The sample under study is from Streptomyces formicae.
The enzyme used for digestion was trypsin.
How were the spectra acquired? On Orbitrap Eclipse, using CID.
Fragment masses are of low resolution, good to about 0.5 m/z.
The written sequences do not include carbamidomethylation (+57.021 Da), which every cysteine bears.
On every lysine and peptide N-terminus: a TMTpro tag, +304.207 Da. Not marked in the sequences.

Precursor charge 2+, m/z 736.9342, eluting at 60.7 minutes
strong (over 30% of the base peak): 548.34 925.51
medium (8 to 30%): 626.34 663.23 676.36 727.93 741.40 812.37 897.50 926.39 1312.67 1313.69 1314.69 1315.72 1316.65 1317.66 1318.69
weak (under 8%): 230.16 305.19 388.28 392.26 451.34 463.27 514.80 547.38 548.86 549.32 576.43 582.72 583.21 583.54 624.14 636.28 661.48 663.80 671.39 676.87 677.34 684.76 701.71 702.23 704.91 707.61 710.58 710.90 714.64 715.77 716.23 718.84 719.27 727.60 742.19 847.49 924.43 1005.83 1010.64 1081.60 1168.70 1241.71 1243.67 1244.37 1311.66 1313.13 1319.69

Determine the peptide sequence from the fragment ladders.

The uncharged mass of the precursor at m/z 736.9342 (2+) is 1471.854 Da.

The y ions, taken from the C-terminus, build up from water plus a proton (19.018):
y1 451.34: +432.32 = K(+304.21)
y2 548.34: +97.00 = P
y3 661.48: +113.14 = L/I
y(n) 847.49: +186.01 = a gap that fits W, or A + D, or E + G, or S + V (order open)
y(n) 1010.64: +163.15 = Y
y(n) 1081.60: +70.96 = A
Gap from the last y ion to MH+: 391.26 = S with the terminal +304.21

Reading from the N-terminal end, the b series starts at a proton (1.007):
b1 392.26: +391.25 = S with the terminal +304.21
b2 463.27: +71.01 = A
b3 626.34: +163.07 = Y
b4 741.40: +115.06 = D
b5 812.37: +70.97 = A
b6 925.51: +113.14 = L/I
Difference between MH+ less water and the last b ion: 529.34 = a gap that fits K(+304.21) + P (order open)

The match is the peptide SAYDALPK. Its calculated mass is 1471.853 Da. Telling L from I takes more than these masses.

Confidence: 99%
Assigned peaks:
  392.26 b_1
  451.34 y_1
  463.27 b_2
  548.34 y_2
  626.34 b_3
  661.48 y_3
  727.93 precursor-H2O++
  741.40 b_4
  812.37 b_5
  847.49 y_5
  897.50 a_6
  925.51 b_6
  926.39 b_6 isotope
  1010.64 y_6
  1081.60 y_7